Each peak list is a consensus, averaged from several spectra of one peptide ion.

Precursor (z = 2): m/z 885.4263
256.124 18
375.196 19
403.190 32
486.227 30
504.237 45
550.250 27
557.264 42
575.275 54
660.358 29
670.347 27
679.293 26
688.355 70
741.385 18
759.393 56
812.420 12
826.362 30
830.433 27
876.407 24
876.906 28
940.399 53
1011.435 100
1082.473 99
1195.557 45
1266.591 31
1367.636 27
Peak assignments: 256.124 b(3), 375.196 a(4), 403.190 b(4), 486.227 b(5)-H2O, 504.237 b(5), 550.250 y(5), 557.264 b(6)-H2O, 575.275 b(6), 660.358 a(7), 670.347 b(7)-H2O, 679.293 y(6), 688.355 b(7), 741.385 b(8)-H2O, 759.393 b(8), 812.420 b(9)-H2O, 826.362 y(7), 830.433 b(9), 876.407 p-H2O^2, 876.906 p-NH3^2, 940.399 y(8), 1011.435 y(9), 1082.473 y(10), 1195.557 y(11), 1266.591 y(12), 1367.636 y(13)
Sequence: SPAFTALAANFESSSNR
Est. probability: 0.99
Lower-ranked matches: none close
PTMs: none | Molecular formula: C76H116N22O27 | Backbone bonds with an ion: 10 of 16 | Residues the ladder does not order: S1-A3, S13-R17

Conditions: Species sampled: Zea mays. Dissociation method: CID.